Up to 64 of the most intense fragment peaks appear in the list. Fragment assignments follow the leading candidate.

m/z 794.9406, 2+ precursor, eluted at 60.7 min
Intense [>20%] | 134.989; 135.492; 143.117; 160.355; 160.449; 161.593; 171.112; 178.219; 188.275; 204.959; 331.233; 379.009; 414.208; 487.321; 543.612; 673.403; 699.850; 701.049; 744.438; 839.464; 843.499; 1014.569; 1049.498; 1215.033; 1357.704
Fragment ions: 331.233 -> y(3) +ALK; 487.321 -> y(5) +GV; 673.403 -> y(6) +W; 744.438 -> y(7) +A; 843.499 -> y(8) +V; 1014.569 -> y(10) +GN; 171.112 -> b(2) +VA; 143.117 -> a(2)
Matches:
* VAISGFGNVAWGVALK	90%
PTMs: none
Molecular formula: C75H117N19O19
Monoisotopic mass: 1587.8773 Da
Mass error: -6.7 ppm
Cleavages seen: 7 of 15
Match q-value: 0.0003
Taxon: Flavobacterium johnsoniae
Residues the ladder does not order: V1-A2, I3-F6, G7-N8, G12-V13, A14-K16

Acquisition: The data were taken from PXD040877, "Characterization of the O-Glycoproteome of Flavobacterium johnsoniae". Derived from Flavobacterium johnsoniae UW101. Sample details: strain: UW101; material: soluble fraction; extract: SDS-PAGE gel bands, trypsin digest. For digestion, trypsin was used. Mass spectrometer: Orbitrap Fusion Lumos.